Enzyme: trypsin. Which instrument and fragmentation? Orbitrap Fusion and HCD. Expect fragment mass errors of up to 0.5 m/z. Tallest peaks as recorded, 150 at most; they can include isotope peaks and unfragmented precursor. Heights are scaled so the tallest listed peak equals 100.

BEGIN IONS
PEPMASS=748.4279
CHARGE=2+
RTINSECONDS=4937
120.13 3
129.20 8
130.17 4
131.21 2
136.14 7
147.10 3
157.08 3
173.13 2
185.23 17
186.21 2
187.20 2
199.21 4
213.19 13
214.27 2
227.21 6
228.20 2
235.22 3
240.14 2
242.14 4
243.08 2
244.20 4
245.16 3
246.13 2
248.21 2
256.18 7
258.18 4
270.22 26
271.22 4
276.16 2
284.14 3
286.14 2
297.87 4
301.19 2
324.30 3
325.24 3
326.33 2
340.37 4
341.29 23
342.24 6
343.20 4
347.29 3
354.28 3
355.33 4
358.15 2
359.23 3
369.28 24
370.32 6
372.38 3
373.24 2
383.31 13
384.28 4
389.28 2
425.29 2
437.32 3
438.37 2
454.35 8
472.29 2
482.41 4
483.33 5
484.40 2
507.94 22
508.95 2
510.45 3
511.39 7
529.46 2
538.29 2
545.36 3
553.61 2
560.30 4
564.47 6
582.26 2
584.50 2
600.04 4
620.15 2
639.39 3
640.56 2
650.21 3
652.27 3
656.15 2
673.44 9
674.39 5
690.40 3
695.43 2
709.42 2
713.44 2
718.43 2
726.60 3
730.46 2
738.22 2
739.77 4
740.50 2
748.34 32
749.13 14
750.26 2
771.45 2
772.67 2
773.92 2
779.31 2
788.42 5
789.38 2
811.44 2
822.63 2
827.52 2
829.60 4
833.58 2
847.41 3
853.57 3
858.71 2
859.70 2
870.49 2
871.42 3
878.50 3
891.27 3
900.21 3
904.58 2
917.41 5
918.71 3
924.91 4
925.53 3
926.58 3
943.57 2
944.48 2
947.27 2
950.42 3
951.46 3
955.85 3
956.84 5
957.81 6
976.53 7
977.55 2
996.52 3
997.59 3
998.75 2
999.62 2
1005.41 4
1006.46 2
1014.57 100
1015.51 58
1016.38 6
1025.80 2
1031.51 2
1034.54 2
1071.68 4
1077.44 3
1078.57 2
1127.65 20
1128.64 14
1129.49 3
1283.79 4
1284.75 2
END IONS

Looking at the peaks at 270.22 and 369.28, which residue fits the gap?
The peaks are 99.06 apart, matching valine (V) with residue mass 99.07.

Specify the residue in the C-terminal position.
A = alanine.

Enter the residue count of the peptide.
14 residues in total.

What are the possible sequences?
LVGVIPEDQSVLRA (near certain, 99%)

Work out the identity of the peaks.
185.23 a(2), 213.19 b(2), 270.22 b(3), 341.29 a(4) or y(3)-H2O, 359.23 y(3), 369.28 b(4), 370.32 b(4) isotope, 454.35 a(5), 482.41 b(5), 507.94 y(9)++, 545.36 y(5), 673.44 y(6), 674.39 y(6) isotope, 771.45 y(7)-NH3, 788.42 y(7), 789.38 y(7) isotope, 951.46 b(9), 996.52 y(9)-H2O, 1014.57 y(9), 1015.51 y(9) isotope, 1127.65 y(10), 1128.64 y(10) isotope, 1283.79 y(12), 1284.75 y(12) isotope

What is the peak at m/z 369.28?
m/z 369.28 corresponds to b(4), i.e. the first 4 residues (LVGV), charge 1+.